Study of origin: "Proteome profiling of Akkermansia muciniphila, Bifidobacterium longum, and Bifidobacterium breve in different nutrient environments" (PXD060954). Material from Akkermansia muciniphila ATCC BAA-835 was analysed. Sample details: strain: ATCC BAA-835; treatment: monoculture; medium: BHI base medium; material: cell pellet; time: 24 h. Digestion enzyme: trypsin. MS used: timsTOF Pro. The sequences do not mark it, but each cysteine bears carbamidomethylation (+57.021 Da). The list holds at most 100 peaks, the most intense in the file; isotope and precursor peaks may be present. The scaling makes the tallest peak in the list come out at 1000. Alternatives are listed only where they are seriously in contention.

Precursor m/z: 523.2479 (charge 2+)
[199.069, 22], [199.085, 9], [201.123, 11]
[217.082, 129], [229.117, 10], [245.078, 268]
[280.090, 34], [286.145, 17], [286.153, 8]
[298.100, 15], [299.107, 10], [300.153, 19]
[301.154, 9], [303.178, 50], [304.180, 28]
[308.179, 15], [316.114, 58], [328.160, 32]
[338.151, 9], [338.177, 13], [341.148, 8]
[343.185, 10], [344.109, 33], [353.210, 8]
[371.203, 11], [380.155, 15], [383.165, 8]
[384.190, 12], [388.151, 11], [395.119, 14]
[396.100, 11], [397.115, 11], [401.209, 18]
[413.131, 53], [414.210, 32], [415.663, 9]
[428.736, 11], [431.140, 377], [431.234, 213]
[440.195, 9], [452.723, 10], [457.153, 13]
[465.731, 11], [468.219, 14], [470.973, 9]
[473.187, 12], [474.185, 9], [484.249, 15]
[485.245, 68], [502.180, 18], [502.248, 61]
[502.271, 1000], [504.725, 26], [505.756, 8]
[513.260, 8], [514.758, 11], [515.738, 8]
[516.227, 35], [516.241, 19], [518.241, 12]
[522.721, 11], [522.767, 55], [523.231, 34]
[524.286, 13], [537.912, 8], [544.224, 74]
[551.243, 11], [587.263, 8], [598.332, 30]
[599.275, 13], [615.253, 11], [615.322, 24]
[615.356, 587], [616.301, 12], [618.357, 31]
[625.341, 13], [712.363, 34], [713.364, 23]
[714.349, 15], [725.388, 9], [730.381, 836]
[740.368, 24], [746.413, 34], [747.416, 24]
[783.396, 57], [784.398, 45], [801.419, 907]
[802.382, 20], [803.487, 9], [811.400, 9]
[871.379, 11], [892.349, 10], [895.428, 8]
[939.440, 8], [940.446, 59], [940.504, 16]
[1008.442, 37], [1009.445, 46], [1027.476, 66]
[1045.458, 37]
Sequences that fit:
#1 DEADIAQQR | 99%
Monoisotopic mass: 1044.4836 Da
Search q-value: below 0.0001
Protein match: Pyruvate flavodoxin/ferredoxin oxidoreductase domain protein (Amuc_0799, B2UQ98)
Protein's organism: Akkermansia muciniphila
Order not shown by the fragments: none
Annotated peaks: 201.123 = int DI-CO, 217.082 = a2+, 229.117 = int DI, 245.078 = b2+, 286.153 = y2-NH3+, 298.100 = b3-H2O+, 300.153 = int ADI, 301.154 = int ADI M+1, 303.178 = y2+, 308.179 = y5++, 316.114 = b3+, 328.160 = int AQQ, 401.209 = y7++, 413.131 = b4-H2O+, 414.210 = y3-NH3+, 431.140 = b4+, 431.234 = y3+, 465.731 = y8++, 485.245 = y4-NH3+, 502.271 = y4+, 516.227 = a5+, 544.224 = b5+, 587.263 = a6+, 598.332 = y5-NH3+, 615.253 = b6+, 615.356 = y5+, 712.363 = y6-H2O+, 713.364 = y6-H2O+ M+1, 730.381 = y6+, 783.396 = y7-H2O+, 784.398 = y7-H2O+ M+1, 801.419 = y7+, 871.379 = b8+